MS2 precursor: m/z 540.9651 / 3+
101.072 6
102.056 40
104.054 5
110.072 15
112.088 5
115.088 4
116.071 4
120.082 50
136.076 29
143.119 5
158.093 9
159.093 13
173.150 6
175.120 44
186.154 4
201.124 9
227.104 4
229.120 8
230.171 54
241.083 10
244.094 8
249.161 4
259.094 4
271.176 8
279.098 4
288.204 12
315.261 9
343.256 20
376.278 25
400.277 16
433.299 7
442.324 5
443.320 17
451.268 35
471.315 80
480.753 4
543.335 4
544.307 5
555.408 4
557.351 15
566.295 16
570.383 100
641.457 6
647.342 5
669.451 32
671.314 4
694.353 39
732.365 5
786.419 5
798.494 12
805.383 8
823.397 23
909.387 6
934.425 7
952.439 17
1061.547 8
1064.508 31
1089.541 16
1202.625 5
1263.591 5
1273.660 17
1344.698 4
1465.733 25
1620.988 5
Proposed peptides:
1) [TMT6plex]-LGAVVEEGADYLR (confidence 99%)
Molecular formula: C69[13C]4H118N17[15N]O23
Monoisotopic mass: 1619.8722 Da
Precursor mass error: +0.8 ppm
Matched intensity: 67%
From protein: 3-phosphoshikimate 1-carboxyvinyltransferase (aroA, Q0KDH9)
Residues whose order the peaks leave open: G8-A9
Marked peaks: 175.12 is y1, 288.20 is y2, 451.27 is y3, 566.30 is y4, 694.35 is y6, 823.40 is y7, 952.44 is y8, 343.26 is b1, 400.28 is b2, 471.32 is b3, 570.38 is b4, 669.45 is b5, 798.49 is b6, 158.09 is y1-NH3, 271.18 is y2-NH3, 805.38 is y7-H2O, 934.43 is y8-H2O, 315.26 is a1, 443.32 is a3, 641.46 is a5, 201.12 is VE-CO internal, 229.12 is VE internal, 241.08 is EE-H2O internal, 244.09 is GAD internal, 259.09 is EE internal, 279.10 is DY internal, 102.06 is E immonium, 112.09 is R-NH3 immonium, 136.08 is Y immonium, 230.17 is cleaved tag

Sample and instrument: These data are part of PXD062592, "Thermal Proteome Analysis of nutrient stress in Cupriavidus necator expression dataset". The sample is from Cupriavidus necator H16. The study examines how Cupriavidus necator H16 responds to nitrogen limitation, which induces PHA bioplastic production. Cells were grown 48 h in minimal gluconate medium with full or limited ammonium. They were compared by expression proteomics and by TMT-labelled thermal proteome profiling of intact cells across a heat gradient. Sample details: strain: H16; material: cells. Proteins were digested with trypsin. The instrument was Q Exactive. Fragment m/z values are singly charged equivalents where a charge could be assigned, and as recorded otherwise.